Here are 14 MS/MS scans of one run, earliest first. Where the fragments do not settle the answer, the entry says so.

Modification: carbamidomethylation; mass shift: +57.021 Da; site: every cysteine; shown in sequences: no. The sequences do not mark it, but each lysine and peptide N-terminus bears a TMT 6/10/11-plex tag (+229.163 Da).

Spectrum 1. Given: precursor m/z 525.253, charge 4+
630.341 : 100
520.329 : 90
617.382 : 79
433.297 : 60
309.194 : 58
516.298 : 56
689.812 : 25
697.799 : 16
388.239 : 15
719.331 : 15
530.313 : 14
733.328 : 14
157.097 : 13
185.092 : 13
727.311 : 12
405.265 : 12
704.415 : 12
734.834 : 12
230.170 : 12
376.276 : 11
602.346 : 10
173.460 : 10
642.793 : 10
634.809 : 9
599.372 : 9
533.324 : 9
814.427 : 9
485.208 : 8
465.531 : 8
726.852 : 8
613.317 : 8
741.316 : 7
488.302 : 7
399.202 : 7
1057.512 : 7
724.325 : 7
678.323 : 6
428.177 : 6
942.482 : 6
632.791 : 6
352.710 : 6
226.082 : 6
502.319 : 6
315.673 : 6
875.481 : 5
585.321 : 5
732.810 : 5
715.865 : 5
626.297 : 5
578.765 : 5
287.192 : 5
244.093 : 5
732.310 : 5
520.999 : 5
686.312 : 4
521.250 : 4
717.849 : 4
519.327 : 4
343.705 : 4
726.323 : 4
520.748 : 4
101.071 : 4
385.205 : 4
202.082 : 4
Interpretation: unknown

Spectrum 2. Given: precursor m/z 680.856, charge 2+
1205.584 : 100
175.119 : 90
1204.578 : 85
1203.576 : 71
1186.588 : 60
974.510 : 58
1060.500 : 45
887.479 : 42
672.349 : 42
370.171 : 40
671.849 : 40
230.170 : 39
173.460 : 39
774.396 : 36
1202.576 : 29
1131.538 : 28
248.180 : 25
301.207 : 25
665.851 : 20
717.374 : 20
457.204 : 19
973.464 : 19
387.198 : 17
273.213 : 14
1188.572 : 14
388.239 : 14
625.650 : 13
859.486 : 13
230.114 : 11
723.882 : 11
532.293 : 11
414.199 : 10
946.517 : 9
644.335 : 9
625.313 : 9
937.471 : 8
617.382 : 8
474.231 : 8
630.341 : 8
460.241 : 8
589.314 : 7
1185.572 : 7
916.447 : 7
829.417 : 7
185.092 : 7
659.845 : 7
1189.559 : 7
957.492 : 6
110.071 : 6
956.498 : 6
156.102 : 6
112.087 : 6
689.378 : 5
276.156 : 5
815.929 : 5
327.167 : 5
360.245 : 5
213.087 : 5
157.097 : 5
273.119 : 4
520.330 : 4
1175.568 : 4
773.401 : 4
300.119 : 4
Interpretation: ASGSGQGLSPDR
Match confidence: 99%
What each peak is:
175.119	y1
1186.588	b11
974.510	b9
1060.500	y11
887.479	b8
672.349	precursor-H2O^2 M+1
370.171	y3-NH3
671.849	precursor-H2O^2
230.170	tag ion
774.396	b7
301.207	b1
717.374	b6
457.204	y4-NH3
973.464	y10
387.198	y3
273.213	a1
388.239	b2
859.486	a8
532.293	b4
946.517	a9
644.335	y6
474.231	y4
589.314	b5
916.447	y9
829.417	y8
185.092	int(SP)
957.492	b9-NH3
956.498	b9-H2O
112.087	immonium R-NH3
689.378	a6
360.245	a2
213.087	int(PD)
157.097	int(SP-CO)
273.119	y2-NH3
300.119	int(SPD)

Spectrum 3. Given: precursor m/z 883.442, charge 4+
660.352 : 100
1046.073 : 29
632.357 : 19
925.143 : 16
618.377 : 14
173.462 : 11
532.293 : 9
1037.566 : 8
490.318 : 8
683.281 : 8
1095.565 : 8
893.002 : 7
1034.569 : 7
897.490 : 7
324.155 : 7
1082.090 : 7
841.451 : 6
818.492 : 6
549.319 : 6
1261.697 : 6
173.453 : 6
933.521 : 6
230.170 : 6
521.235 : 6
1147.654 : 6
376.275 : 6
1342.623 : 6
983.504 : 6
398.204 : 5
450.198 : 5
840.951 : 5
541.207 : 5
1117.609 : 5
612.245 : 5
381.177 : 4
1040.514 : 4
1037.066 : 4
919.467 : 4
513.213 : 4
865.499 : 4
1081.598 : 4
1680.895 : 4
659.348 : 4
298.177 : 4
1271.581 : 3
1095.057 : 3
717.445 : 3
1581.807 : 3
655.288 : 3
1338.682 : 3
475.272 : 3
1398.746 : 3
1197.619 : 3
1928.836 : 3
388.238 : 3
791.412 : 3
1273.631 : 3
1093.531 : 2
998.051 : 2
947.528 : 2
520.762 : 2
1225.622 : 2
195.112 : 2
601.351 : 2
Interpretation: GTSGQPPEGCAAPTVIVS(ph)NHNLTDTVQNK
Match confidence: 98%
What each peak is:
660.352	b5
1046.073	y17-H3PO4^2
632.357	a5
618.377	y3
532.293	b4
490.318	y2
1095.565	y17^2 M+1
1034.569	y7
897.490	y14-H3PO4^2
324.155	int(PPE)
1082.090	y18-H3PO4^2 M+1
841.451	y13-H3PO4^2 M+1
818.492	y5
1261.697	y9
933.521	y6
230.170	tag ion
1147.654	y8
376.275	y1
1342.623	b12
983.504	b8
840.951	y13-H3PO4^2
541.207	int(PPEGC)
612.245	int(PPEGCA)
381.177	int(PPEG)
1040.514	b9
1081.598	y18-H3PO4^2
1680.895	y13-H3PO4
298.177	int(PTV)
1271.581	b11
1095.057	y17^2
717.445	y4
1581.807	y12-H3PO4
1338.682	y23-H3PO4^2
475.272	b3
1398.746	y10
388.238	b2
791.412	y12-H3PO4^2
195.112	int(PP)
601.351	y3-NH3

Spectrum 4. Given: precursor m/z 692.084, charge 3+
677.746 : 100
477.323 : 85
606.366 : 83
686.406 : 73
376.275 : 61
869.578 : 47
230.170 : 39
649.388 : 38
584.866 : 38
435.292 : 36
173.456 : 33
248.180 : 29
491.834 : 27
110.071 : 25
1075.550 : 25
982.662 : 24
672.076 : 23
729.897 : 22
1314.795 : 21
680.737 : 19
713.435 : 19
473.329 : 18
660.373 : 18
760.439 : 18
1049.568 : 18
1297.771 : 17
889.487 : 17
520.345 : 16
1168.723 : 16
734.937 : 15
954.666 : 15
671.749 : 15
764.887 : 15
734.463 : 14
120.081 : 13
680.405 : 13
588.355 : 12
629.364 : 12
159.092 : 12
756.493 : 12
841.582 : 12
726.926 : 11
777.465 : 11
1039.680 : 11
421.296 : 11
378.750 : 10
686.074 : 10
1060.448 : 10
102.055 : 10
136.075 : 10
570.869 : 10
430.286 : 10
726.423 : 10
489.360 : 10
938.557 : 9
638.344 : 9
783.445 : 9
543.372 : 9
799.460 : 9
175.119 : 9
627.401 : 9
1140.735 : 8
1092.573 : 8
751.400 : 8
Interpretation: LAVSRIITWTTEPK at M+1
Match confidence: 25%
Could also be: other, probability 75%
What each peak is:
686.406	precursor-NH3^3 M+1
376.275	y1
869.578	b6
230.170	tag ion
435.292	b6^2
491.834	b7^2
982.662	b7
473.329	y2
954.666	a7
159.092	immonium W
756.493	b5
841.582	a6
378.750	b5^2
686.074	precursor-NH3^3
102.055	immonium E

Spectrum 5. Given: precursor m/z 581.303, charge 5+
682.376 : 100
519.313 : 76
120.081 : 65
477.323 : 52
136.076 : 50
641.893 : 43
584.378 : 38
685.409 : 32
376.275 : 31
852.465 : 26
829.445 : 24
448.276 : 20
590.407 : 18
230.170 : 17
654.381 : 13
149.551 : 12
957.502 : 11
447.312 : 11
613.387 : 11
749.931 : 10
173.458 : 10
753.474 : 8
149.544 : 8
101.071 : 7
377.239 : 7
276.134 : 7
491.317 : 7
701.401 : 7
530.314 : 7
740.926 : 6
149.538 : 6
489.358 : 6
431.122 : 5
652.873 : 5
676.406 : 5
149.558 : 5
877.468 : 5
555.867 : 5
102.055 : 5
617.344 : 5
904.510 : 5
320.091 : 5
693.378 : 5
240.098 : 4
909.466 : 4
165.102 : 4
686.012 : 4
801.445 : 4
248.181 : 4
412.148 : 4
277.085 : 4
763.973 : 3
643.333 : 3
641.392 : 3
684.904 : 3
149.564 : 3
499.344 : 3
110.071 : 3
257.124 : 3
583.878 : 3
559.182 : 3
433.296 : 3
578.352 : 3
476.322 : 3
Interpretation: FAAYFQQGDM(ox)ESN(deam)GKYITK
Match confidence: 98%
What each peak is:
682.376	b4
519.313	b3
120.081	immonium F
477.323	y2
136.076	immonium Y
641.893	y7^2
584.378	y6^2
685.409	y8^2
376.275	y1
829.445	b5
448.276	b2
590.407	y3
230.170	tag ion
654.381	a4
957.502	b6
749.931	y9^2
753.474	y4
101.071	immonium Q
377.239	b1
276.134	int(FQ)
491.317	a3
530.314	int(N(deam)GK)
740.926	y9-H2O^2
676.406	y8-H2O^2
877.468	y12-CH4SO^2
555.867	y5^2
102.055	immonium E
617.344	int(SN(deam)GK)
320.091	int(GDM(ox))
693.378	int(N(deam)GKY)
909.466	y12^2
801.445	a5
277.085	int(M(ox)E)
257.124	int(QQ)
578.352	int(GKY)

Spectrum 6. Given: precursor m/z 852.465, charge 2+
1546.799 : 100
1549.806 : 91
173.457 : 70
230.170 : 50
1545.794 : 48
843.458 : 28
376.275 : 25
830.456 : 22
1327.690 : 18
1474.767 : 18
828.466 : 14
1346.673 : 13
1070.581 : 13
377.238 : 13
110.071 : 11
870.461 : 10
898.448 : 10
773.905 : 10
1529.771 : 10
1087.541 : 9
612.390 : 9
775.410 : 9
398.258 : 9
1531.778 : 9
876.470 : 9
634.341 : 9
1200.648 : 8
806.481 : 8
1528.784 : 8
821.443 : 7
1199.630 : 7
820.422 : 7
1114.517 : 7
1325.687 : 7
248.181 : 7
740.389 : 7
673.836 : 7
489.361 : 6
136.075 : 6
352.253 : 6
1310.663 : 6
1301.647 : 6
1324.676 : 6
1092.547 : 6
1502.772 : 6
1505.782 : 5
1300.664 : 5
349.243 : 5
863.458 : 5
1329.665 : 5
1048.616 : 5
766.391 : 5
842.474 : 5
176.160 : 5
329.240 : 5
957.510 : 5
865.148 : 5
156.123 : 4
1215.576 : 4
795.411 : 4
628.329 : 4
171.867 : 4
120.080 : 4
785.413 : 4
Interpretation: FQELESETLK, carrying a sodium ion in place of a proton (+21.982 Da) at an undetermined site
Match confidence: 90%
What each peak is:
230.170	tag ion
843.458	precursor-H2O^2
376.275	y1
1327.690	y9
828.466	y5
1070.581	y7
377.238	b1
876.470	b5
634.341	b3
1199.630	y8
1114.517	b7
489.361	y2
1310.663	b9-H2O
349.243	a1
957.510	y6
1215.576	b8
120.080	immonium F

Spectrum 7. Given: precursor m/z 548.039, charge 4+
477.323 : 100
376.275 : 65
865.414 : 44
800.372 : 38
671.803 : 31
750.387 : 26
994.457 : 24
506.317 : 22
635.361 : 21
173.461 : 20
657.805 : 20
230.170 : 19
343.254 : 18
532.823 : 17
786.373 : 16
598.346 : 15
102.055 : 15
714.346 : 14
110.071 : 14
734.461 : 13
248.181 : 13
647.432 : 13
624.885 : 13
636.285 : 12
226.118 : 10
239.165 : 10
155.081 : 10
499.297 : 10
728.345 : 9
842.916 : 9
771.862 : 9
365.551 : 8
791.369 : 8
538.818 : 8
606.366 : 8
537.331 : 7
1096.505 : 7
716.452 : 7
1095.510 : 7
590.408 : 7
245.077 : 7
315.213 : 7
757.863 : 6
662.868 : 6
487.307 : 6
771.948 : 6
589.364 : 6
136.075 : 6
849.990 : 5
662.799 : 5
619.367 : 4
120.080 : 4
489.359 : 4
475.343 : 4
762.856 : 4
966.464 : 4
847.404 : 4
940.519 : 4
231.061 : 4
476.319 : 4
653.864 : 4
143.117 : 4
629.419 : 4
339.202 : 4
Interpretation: no reliable match

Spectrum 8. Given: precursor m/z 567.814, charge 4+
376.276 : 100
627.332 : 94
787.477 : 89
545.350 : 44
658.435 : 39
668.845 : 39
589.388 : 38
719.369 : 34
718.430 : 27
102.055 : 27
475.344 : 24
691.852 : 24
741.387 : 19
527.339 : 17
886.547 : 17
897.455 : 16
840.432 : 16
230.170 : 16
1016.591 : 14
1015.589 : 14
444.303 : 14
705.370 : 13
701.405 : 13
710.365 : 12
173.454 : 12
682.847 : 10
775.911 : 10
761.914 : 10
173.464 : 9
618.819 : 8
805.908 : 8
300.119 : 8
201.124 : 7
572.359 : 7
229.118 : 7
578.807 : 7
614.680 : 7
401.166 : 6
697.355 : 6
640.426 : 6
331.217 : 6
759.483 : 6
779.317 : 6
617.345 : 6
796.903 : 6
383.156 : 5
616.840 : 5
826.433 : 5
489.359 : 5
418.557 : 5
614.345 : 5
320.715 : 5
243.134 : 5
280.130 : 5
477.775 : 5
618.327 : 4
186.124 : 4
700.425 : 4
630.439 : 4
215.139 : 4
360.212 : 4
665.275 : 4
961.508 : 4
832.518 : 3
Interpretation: TITLEVEPSDTIENVK with a sodium ion in place of a proton (+21.982 Da) (unlocalised)
Match confidence: 90%
What each peak is:
376.276	y1
627.332	y9^2
787.477	b5
545.350	b3
658.435	b4
589.388	y3
718.430	y4
102.055	immonium E
475.344	y2
691.852	y10^2
741.387	y11^2
527.339	b3-H2O
886.547	b6
230.170	tag ion
1016.591	b7 M+1
1015.589	b7
444.303	b2
701.405	y4-NH3
682.847	y10-H2O^2
618.819	y9-NH3^2
805.908	y12^2
201.124	int(EV-CO)
572.359	y3-NH3
229.118	int(EV)
578.807	y8^2
640.426	b4-H2O
331.217	b1
759.483	a5
796.903	y12-H2O^2
243.134	int(LE)
618.327	y9-H2O^2
700.425	y4-H2O
630.439	a4
215.139	int(IT)
665.275	int(PSD(na)TIE)

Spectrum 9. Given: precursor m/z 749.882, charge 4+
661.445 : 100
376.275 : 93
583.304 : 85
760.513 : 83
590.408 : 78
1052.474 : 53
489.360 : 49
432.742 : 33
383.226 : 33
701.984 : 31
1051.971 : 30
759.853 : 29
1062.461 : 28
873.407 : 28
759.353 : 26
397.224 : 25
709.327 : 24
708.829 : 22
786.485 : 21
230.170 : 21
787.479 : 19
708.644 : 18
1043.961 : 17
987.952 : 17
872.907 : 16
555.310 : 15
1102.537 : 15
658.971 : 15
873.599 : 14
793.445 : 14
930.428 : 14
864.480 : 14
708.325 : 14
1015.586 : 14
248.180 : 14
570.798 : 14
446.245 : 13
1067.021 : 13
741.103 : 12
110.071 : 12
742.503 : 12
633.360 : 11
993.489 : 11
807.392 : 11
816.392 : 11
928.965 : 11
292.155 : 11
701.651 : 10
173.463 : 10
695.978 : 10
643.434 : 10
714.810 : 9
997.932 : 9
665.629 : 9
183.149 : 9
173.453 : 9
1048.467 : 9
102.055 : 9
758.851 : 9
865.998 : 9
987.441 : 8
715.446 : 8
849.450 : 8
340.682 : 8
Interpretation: ESHPLAFECDTLDNNEIVATIK, carrying a sodium ion in place of a proton (+21.982 Da) at an undetermined site
Match confidence: 90%
What each peak is:
661.445	y4
376.275	y1
583.304	b3
760.513	y5
590.408	y3
489.360	y2
432.742	b6^2
1062.461	b16^2
397.224	b5^2
709.327	b10^2 M+2
708.829	b10^2 M+1
230.170	tag ion
555.310	a3
1102.537	y17^2
873.599	y6
793.445	b5
864.480	b6
708.325	b10^2
570.798	b8^2
446.245	b2
1067.021	y16^2
110.071	immonium H
742.503	y5-H2O
993.489	y15^2
928.965	y14^2
292.155	b3^2
643.434	y4-H2O
997.932	b15^2
102.055	immonium E
758.851	b11^2
340.682	b4^2

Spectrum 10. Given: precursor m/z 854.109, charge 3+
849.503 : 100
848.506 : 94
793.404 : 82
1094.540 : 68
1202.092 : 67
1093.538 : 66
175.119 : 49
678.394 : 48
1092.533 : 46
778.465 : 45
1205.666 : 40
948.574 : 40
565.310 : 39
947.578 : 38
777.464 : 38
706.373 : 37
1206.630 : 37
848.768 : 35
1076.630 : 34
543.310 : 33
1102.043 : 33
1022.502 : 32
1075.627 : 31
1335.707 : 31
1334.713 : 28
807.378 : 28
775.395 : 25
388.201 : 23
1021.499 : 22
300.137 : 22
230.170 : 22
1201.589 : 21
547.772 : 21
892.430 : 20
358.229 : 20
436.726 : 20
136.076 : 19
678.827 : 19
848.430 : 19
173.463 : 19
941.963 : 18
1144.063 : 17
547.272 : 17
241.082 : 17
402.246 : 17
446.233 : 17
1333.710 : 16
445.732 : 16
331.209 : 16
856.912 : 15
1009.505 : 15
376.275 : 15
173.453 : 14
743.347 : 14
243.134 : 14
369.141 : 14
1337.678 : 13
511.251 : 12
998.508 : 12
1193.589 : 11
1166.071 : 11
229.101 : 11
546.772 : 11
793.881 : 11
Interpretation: QGQYSPMAIEEQVAVIYAGVR, carrying a sodium ion in place of a proton (+21.982 Da) at an undetermined site
Match confidence: 90%
What each peak is:
849.503	y8 M+1
848.506	y8
793.404	b5
1093.538	y20-NH3^2
175.119	y1
678.394	y6
1092.533	b8
565.310	y5
777.464	y7
706.373	b4
848.768	precursor-NH3^3 M+1
1076.630	y10 M+1
543.310	b3
1102.043	y20^2
1075.627	y10
775.395	b5-H2O
1021.499	b7
300.137	int(PMA)
230.170	tag ion
358.229	b1
136.076	immonium Y
848.430	precursor-NH3^3
402.246	y4
331.209	y3
1009.505	y18^2
1337.678	y12-H2O
229.101	int(PM)

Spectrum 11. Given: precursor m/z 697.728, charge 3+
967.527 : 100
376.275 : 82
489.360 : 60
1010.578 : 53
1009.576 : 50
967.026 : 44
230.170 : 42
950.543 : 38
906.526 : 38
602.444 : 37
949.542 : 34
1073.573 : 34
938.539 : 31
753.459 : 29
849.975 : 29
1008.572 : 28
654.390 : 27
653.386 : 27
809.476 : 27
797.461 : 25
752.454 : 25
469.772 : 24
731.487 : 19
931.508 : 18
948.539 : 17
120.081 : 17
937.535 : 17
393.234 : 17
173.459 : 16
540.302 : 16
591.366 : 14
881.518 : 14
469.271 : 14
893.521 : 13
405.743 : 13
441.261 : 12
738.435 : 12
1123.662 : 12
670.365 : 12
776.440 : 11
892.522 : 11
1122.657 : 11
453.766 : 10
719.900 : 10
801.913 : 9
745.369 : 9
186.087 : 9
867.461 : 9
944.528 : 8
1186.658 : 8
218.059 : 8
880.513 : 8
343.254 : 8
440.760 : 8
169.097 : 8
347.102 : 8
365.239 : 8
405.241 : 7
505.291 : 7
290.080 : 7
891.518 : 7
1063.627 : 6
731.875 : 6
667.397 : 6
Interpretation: no confident match

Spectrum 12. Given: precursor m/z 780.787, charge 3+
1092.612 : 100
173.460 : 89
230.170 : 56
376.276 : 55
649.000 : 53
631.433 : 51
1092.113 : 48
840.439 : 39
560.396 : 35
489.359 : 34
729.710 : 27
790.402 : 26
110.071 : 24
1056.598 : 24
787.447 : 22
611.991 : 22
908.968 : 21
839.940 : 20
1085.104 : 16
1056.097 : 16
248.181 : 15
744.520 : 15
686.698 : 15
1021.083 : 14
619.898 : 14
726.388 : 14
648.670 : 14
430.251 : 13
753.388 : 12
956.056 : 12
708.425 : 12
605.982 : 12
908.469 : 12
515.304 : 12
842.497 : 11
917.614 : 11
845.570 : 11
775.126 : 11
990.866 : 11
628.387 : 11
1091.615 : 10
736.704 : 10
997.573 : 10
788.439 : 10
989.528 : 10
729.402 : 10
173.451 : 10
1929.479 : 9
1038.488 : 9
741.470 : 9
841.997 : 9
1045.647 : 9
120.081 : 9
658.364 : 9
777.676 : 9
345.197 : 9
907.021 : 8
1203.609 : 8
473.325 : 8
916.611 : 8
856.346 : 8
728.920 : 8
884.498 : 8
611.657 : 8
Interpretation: AEVEAIMEQLKELK with a sodium ion in place of a proton (+21.982 Da) (unlocalised)
Match confidence: 40%
Could also be: other, probability 60%
What each peak is:
230.170	tag ion
376.276	y1
489.359	y2
619.898	y6^2
430.251	b2
956.056	y12^2
842.497	b6
729.402	b5
841.997	y10^2
658.364	b4

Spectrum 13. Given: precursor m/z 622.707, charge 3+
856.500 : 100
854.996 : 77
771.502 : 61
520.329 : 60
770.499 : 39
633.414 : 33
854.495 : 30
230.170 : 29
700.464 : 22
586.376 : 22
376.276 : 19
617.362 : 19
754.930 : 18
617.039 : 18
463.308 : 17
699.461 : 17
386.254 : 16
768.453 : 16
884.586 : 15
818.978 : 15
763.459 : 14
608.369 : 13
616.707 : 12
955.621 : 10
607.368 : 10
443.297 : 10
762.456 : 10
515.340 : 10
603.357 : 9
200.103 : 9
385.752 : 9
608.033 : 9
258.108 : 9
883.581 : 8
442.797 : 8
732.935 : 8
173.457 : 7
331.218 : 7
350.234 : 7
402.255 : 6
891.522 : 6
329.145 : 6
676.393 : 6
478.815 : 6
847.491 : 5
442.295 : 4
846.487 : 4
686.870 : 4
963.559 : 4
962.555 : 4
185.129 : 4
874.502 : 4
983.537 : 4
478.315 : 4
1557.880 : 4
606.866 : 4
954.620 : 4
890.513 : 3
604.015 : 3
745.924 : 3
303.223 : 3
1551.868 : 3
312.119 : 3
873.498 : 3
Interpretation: TALALAIAQELGSK + a sodium ion in place of a proton (+21.982 Da) (site open)
Match confidence: 90%
What each peak is:
520.329	y3
770.499	b6
633.414	y4
230.170	tag ion
586.376	b4
376.276	y1
617.039	precursor-H2O^3 M+1
463.308	y2
699.461	b5
768.453	y13^2
616.707	precursor-H2O^3
515.340	b3
883.581	b7
732.935	y12^2
331.218	b1
402.255	b2
676.393	y11^2
983.537	y7
954.620	b8
303.223	a1

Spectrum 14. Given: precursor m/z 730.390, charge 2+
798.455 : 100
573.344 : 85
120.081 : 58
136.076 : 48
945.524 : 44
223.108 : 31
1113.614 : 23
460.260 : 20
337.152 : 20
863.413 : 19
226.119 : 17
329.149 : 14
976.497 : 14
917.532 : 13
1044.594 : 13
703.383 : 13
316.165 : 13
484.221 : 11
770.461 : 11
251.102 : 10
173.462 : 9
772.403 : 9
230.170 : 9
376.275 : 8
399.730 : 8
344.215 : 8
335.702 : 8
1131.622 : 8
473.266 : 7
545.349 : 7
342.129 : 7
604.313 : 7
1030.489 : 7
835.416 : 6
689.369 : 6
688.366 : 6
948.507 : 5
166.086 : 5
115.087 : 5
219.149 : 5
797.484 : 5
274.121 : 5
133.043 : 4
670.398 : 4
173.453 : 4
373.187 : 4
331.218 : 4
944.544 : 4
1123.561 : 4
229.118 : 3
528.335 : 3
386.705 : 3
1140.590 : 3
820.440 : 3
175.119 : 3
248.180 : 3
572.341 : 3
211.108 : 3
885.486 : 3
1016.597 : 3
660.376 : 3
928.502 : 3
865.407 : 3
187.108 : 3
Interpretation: TELPQFVSYF
Match confidence: 99%
What each peak is:
798.455	b5
573.344	b3
120.081	immonium F
136.076	immonium Y
945.524	b6
223.108	int(SY-CO)
1113.614	b8-H2O
460.260	b2
226.119	int(PQ)
329.149	y2
917.532	a6
1044.594	b7
770.461	a5
251.102	int(SY)
230.170	tag ion
1131.622	b8
545.349	a3
166.086	y1
670.398	b4
373.187	int(PQF)
331.218	b1
1016.597	a7
928.502	b6-NH3
187.108	int(VS)

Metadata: Sample organism: Homo sapiens. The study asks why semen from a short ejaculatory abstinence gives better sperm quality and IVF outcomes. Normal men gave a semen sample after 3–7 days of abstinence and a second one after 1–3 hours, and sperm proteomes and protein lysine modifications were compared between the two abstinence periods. Recorded for this sample: material: sperm from semen; clinical group: normal. Digestion: trypsin. Instrument: Orbitrap Fusion; fragmentation: HCD.